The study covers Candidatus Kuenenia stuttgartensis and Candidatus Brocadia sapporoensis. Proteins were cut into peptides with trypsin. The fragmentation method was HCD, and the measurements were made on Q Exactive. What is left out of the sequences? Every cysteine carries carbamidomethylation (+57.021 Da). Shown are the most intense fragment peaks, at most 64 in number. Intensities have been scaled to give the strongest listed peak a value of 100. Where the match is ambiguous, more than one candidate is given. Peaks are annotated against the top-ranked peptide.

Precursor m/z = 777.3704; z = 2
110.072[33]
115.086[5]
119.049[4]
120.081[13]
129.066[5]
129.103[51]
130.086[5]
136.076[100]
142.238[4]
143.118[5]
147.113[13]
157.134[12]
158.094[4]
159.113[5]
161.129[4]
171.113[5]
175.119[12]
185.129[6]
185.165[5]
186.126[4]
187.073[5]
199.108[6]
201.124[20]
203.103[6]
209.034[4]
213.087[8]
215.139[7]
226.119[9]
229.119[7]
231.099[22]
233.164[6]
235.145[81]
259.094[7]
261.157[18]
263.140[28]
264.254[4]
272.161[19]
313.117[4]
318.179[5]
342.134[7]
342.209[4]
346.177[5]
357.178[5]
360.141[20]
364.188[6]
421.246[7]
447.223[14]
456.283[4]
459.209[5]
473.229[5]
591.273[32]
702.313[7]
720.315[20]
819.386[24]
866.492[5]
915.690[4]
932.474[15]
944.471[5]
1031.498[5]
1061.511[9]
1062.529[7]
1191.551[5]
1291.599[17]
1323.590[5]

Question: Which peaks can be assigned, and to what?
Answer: {"147.113": "y1 +K", "261.157": "y2 +N", "447.223": "y4 +GE", "591.273": "y6 +GS", "720.315": "y7 +E", "819.386": "y8 +V", "932.474": "y9 +I", "1061.511": "y10 +E", "1291.599": "y12 +TE", "263.140": "b2 +YV", "364.188": "b3 +T", "129.103": "y1-H2O", "130.086": "y1-NH3", "702.313": "y7-H2O", "346.177": "b3-H2O", "235.145": "a2", "187.073": "EG internal", "201.124": "VT internal", "203.103": "TE-CO internal", "213.087": "TE-H2O internal", "229.119": "VE internal", "231.099": "TE internal", "259.094": "EE internal", "360.141": "TEE internal", "459.209": "VTEE internal", "473.229": "TEEI internal", "136.076": "immonium Y"}

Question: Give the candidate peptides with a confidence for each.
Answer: YVTEEIVEGSGENK
Assignment confidence: near certain, 99%
Alternative assignments: none

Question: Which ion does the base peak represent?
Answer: m/z 136.076 is immonium Y: the immonium ion of tyrosine.

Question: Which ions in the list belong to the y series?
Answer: y1, y2, y4, y6, y7, y8, y9, y10 and y12.